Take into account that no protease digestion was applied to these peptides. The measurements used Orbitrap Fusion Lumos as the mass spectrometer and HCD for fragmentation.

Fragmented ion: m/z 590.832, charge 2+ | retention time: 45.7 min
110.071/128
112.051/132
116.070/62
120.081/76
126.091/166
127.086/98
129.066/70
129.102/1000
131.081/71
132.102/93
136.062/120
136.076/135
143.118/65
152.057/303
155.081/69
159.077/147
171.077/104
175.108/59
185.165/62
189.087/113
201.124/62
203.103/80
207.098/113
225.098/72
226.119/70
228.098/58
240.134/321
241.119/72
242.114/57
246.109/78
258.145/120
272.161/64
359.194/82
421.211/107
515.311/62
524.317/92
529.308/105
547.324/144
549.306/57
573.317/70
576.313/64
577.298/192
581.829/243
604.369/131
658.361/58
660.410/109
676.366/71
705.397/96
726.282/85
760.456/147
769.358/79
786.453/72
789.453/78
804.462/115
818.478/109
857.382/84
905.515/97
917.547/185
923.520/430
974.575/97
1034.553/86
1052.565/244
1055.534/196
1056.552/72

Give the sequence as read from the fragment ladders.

Precursor (2+) at m/z 590.832: neutral mass 1179.649 Da.

Stepping through the y ions from the C-terminus, beginning from water plus a proton (19.018):
y2 207.098: +188.080 = tentatively G + M, or S + T, order unknown
y ion 604.369: +397.271 = a stretch that the mass alone does not identify
y ion 760.456: +156.087 = tentatively R, or G + V, order unknown
y ion 923.520: +163.064 = Y
y ion 1052.565: +129.045 = E
How far from the last y ion to MH+? 128.09 = K

b series, reading in from the N-terminus, initial value a proton (1.007):
b2 258.145: +257.138 = tentatively E + K, or R + T, order unknown
b3 421.211: +163.066 = Y
b ion 577.298: +156.087 = tentatively R, or G + V, order unknown
b ion 705.397: +128.099 = K
b ion 804.462: +99.065 = V
b ion 917.547: +113.085 = L/I
b ion 974.575: +57.028 = G
From the last b ion to the whole peptide (MH+ - H2O): 188.07 = tentatively G + M, or S + T, order unknown

From these steps alone: KEY{156.087}KVLG{188.080}. Mass does not tell L from I, so L stands for either.

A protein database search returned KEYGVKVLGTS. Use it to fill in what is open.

156.087 = GV (calculated 156.090)
188.080 = TS (calculated 188.080)
Calculated mass 1179.650 Da; observed 1179.649 Da.

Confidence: 0.99
Marked peaks: y9 = 923.520, b2-18 = 240.134, y10 = 1052.565, p-18^2+ = 581.829, b5 = 577.298, b8 = 917.547, y8 = 760.456, GT internal = 159.077, Y immonium = 136.076, y6 = 604.369, b2 = 258.145, b7 = 804.462, y2 = 207.098, y2-18 = 189.087, b3 = 421.211, b10-18^2+ = 529.308, b9 = 974.575, y9-18 = 905.515, b6 = 705.397, y10-18 = 1034.553, y4-18 = 359.194, y3-18 = 246.109, b7-18 = 786.453, b2-17 = 241.119, GT-28 internal = 131.081, LGT internal = 272.161, a5 = 549.306